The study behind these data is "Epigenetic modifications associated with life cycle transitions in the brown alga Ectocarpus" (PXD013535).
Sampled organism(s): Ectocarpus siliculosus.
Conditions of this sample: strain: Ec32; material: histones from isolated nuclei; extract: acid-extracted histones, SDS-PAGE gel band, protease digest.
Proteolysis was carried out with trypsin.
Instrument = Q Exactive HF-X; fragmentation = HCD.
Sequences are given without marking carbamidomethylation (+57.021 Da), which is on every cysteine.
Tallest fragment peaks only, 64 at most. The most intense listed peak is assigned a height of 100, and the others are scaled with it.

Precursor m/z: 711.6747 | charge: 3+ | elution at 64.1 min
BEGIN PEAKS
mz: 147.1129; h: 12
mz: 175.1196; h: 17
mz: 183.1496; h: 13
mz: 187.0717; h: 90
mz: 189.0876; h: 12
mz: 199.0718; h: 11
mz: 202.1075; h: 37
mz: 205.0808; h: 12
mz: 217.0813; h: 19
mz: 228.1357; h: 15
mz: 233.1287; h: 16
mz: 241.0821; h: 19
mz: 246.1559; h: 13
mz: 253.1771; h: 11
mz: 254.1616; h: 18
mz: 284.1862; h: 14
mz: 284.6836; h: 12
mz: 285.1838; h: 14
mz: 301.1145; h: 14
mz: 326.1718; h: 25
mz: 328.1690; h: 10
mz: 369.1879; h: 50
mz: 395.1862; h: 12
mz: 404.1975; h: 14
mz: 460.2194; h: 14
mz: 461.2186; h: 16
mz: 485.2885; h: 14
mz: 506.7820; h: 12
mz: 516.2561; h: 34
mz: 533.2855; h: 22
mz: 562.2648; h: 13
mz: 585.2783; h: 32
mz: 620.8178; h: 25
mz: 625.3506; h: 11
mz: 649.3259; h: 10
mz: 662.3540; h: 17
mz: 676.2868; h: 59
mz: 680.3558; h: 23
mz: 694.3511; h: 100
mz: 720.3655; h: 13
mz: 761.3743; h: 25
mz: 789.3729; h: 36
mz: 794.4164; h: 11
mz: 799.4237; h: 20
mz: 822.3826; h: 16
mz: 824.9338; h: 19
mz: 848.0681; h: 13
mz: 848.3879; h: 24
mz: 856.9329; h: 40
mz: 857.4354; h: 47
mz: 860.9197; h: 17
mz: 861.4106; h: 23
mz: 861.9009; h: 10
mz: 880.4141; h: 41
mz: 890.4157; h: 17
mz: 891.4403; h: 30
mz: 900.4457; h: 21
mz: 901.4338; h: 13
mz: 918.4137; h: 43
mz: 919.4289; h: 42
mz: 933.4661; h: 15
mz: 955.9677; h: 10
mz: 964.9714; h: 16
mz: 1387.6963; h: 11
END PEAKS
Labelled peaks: y2 = 205.08, b3 = 228.14, b6 = 625.35, b12^2 = 620.82, b13 = 1387.70, b13^2 = 694.35, b15^2 = 799.42, b16^2 = 856.93, b17^2 = 900.45, b18^2 = 964.97, y2-H2O = 187.07, b17-H2O^2 = 891.44, b18-H2O^2 = 955.97, PLD internal = 326.17, PGSAF internal = 460.22, b16^2 iso1 = 857.44
Sequence: GGLFLHM[Oxidation]RPGSAFPLDSEEG
ID confidence: 90%
Other possibilities: n/a
Modified residues: oxidation on M7 | Monoisotopic mass: 2131.9997 Da | Share of listed intensity explained: 34% | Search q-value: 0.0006 | Taxon: Ectocarpus siliculosus